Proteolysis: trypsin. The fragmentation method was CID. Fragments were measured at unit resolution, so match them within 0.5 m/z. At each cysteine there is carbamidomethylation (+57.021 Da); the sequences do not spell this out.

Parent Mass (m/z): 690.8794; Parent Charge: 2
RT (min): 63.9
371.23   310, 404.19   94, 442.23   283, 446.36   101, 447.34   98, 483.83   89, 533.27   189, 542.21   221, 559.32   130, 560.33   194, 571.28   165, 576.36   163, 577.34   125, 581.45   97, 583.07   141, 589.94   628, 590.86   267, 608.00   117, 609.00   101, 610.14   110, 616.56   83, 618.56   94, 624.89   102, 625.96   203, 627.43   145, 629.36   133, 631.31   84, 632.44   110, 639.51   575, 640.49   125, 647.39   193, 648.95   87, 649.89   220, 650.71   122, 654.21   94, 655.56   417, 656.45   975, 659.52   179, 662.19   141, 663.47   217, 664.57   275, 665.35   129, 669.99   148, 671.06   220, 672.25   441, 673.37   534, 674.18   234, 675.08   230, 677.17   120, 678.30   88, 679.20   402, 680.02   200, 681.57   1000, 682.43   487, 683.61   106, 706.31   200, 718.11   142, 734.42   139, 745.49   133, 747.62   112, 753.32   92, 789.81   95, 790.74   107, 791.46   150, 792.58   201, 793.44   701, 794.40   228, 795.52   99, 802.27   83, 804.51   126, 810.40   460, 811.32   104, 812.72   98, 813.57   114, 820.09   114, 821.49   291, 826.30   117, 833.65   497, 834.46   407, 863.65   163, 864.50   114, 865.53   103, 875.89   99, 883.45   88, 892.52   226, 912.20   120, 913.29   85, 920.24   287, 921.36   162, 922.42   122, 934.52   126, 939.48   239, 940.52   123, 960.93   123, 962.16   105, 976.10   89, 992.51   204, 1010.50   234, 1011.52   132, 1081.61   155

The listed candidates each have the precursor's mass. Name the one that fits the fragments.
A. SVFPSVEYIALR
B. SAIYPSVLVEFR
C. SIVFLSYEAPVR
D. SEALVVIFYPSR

Answer C: SIVFLSYEAPVR. The b and y ions that match come to 2 for A, 3 for B, 14 for C and 2 for D.

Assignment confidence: confident
Peak labels:
mz,ion
681.57,parent-H2O++
810.40,b7+
371.23,y3+
821.49,y7+
442.23,y4+
939.48,b8+
1010.50,b9+
992.51,b9-H2O+
560.33,b5+
647.39,b6+
571.28,y5+
1081.61,y9+
734.42,y6+
629.36,b6-H2O+
1011.52,b9+ isotope
934.52,y8+
940.52,b8+ isotope
811.32,b7+ isotope